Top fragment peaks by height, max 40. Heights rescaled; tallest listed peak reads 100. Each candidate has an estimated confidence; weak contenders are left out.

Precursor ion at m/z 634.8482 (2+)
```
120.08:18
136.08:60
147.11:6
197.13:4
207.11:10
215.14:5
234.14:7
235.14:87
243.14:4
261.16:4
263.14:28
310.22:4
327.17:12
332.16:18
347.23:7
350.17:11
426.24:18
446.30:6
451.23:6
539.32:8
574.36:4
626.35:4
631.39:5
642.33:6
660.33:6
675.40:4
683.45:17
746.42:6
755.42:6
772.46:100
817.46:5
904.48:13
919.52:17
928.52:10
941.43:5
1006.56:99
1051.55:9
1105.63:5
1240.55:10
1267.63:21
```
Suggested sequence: YVSFPTQVLSK
How sure: confident, 99%
Modifications: none; Molecular formula: C60H93N13O17; Theoretical neutral mass: 1267.6812 Da; Precursor error: +0.5 ppm; Cleavages seen: 10 of 10; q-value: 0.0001; Measured neutral mass: 1267.682 Da; Order not fixed by the main ion series: none
Fragment matches:
```
120.08:18 (immonium F)
136.08:60 (immonium Y)
147.11:6 (y1)
197.13:4 (?)
207.11:10 (?)
215.14:5 (?)
234.14:7 (y2)
235.14:87 (a2)
243.14:4 (?)
261.16:4 (?)
263.14:28 (b2)
310.22:4 (?)
327.17:12 (internal-PTQ)
332.16:18 (b3-18)
347.23:7 (y3)
350.17:11 (b3)
426.24:18 (internal-PTQV)
446.30:6 (y4)
451.23:6 (?)
539.32:8 (internal-PTQVL)
574.36:4 (y5)
626.35:4 (internal-PTQVLS)
631.39:5 (?)
642.33:6 (?)
660.33:6 (?)
675.40:4 (y6)
683.45:17 (?)
746.42:6 (?)
755.42:6 (?)
772.46:100 (y7)
817.46:5 (?)
904.48:13 (?)
919.52:17 (y8)
928.52:10 (?)
941.43:5 (?)
1006.56:99 (y9)
1051.55:9 (?)
1105.63:5 (y10)
1240.55:10 (?)
1267.63:21 (?)
```

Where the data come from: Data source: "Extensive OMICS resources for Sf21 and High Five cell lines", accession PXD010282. The study's record names Spodoptera frugiperda and Trichoplusia ni. Enzyme used for proteolysis: trypsin. Where isotope peaks gave a fragment's charge, it was converted to its singly charged m/z.